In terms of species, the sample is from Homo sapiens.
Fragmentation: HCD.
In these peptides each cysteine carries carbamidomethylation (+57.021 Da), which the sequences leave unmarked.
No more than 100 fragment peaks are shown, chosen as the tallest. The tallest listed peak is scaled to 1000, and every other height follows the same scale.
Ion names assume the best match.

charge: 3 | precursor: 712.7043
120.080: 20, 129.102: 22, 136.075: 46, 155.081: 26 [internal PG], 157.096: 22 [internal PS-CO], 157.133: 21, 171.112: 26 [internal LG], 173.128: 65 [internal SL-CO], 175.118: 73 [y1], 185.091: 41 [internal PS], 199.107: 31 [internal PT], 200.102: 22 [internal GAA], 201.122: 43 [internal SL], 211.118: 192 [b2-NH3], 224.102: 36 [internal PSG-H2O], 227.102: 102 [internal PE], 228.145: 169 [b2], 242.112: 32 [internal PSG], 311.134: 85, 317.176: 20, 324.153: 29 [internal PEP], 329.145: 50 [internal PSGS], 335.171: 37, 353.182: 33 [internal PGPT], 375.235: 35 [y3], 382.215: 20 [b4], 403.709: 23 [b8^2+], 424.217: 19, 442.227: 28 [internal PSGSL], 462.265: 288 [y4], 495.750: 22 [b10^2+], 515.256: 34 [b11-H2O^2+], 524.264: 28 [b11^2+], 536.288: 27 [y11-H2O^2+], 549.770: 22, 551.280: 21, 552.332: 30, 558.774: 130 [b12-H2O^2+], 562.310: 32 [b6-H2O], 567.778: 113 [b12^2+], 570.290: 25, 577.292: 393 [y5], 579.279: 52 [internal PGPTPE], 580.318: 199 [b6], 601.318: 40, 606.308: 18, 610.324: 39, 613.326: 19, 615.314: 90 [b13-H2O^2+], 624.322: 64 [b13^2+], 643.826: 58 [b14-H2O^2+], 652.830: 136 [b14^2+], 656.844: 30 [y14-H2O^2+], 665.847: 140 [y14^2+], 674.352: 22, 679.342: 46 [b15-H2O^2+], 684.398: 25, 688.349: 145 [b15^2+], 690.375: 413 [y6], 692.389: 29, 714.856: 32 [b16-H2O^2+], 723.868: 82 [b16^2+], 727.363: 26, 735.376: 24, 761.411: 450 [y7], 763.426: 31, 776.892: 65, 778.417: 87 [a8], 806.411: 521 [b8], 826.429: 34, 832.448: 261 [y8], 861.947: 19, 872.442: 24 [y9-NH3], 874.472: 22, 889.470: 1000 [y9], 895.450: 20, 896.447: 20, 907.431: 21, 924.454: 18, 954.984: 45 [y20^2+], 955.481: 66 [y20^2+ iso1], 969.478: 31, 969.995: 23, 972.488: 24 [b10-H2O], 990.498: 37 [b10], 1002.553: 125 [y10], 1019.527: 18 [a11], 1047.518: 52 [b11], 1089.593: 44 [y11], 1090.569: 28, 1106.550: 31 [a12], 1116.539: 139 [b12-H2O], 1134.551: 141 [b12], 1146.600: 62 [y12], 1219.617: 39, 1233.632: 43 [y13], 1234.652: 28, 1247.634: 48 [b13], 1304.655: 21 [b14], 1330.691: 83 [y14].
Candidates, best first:
* ARPGPTPEPSGSLGAALDSSLR | 99%
Calculated mass: 2135.0971 Da
Mass error: -2.8 ppm
Share of listed intensity explained: 87%
Cleavages seen: 16 of 21
Measured neutral mass: 2135.091 Da
Order not shown by the fragments: A1-R2, P3-G4, P5-T6, P7-E8, S20-L21